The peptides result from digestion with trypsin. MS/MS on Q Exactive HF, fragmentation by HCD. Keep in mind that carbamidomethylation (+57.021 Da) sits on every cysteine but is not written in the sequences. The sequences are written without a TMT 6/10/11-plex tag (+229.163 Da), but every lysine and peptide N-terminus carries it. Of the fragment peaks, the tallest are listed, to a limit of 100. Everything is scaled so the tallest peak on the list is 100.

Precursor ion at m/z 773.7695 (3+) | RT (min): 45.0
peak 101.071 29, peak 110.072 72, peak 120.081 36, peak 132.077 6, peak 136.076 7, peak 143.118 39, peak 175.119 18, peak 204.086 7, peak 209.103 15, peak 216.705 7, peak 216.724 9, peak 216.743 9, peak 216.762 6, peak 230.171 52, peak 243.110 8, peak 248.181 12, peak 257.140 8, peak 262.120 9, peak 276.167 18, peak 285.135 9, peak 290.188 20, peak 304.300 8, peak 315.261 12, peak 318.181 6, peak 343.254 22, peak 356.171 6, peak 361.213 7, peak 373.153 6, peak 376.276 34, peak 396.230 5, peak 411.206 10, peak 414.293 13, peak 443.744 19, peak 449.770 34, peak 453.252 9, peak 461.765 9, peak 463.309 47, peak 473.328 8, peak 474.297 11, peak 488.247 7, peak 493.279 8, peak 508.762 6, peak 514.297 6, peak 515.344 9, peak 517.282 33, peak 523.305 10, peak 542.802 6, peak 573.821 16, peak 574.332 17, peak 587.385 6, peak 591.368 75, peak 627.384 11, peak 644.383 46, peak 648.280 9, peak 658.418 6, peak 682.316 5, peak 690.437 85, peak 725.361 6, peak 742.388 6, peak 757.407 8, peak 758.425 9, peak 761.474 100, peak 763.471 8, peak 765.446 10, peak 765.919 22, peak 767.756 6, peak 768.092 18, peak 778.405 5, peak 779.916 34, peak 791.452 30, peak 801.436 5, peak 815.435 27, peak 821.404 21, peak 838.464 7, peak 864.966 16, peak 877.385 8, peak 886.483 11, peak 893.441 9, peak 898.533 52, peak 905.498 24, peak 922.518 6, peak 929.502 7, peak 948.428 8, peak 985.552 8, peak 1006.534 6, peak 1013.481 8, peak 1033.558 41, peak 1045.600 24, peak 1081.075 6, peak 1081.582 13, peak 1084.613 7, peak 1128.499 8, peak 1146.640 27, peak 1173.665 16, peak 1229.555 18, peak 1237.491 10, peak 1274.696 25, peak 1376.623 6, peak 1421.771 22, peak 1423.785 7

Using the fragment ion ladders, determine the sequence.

Precursor at m/z 773.7695 and 3+, hence neutral mass 2318.287 Da.

The y series goes from the C-terminus, and its starting value is water plus a proton (19.018):
y1 376.276: +357.258 = K(+229.16)
y2 463.309: +87.033 = S
y3 591.368: +128.059 = Q
y4 690.437: +99.069 = V
y5 761.474: +71.037 = A
y6 898.533: +137.059 = H
y7 1045.600: +147.067 = F
y8 1173.665: +128.065 = Q
Last y ion to whole peptide (MH+): 1145.63 = an unread stretch

The b ions, taken from the N-terminus, build up from a proton (1.007):
b1 343.254: +342.247 = L/I with the terminal +229.16
b2 414.293: +71.039 = A
b3 515.344: +101.051 = T
b4 644.383: +129.039 = E
b5 791.452: +147.069 = F
b6 905.498: +114.046 = N
b7 1033.558: +128.060 = Q
b8 1146.640: +113.082 = L/I
b9 1274.696: +128.056 = Q
b10 1421.771: +147.075 = F

Answer: the peptide is IATEFNQLQFHAVQSK, with calculated mass 2318.279 Da. Caveat: nothing in these steps tells L from I.

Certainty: near certain, 99%
Peak assignments:
| m/z | ion |
|---|---|
| 376.28 | y1 |
| 463.31 | y2 |
| 591.37 | y3 |
| 690.44 | y4 |
| 761.47 | y5 |
| 898.53 | y6 |
| 449.77 | y6++ |
| 1045.60 | y7 |
| 523.31 | y7++ |
| 1173.67 | y8 |
| 838.46 | y12++ |
| 343.25 | b1 |
| 414.29 | b2 |
| 515.34 | b3 |
| 644.38 | b4 |
| 791.45 | b5 |
| 905.50 | b6 |
| 1033.56 | b7 |
| 1146.64 | b8 |
| 1274.70 | b9 |
| 1421.77 | b10 |
| 779.92 | b11++ |
| 815.44 | b12++ |
| 864.97 | b13++ |
| 514.30 | y7-H2O++ |
| 315.26 | a1 |
| 768.09 | precursor-NH3+++ |
| 209.10 | internal-HA |
| 243.11 | internal-NQ |
| 257.14 | internal-FH-CO |
| 262.12 | internal-FN |
| 285.14 | internal-FH |
| 356.17 | internal-FHA |
| 517.28 | internal-QLQF |
| 101.07 | immonium Q |
| 110.07 | immonium H |
| 120.08 | immonium F |
| 230.17 | tag ion |
Further peaks fit a co-eluting peptide: HFIMQVVCEATQCPDTR (3+), giving y1 175.12, y2 276.17, y4 488.25, b3 627.38, y5 648.28, b4 758.43, y7 877.39, b5 886.48, y8 948.43, b6 985.55, y10 1237.49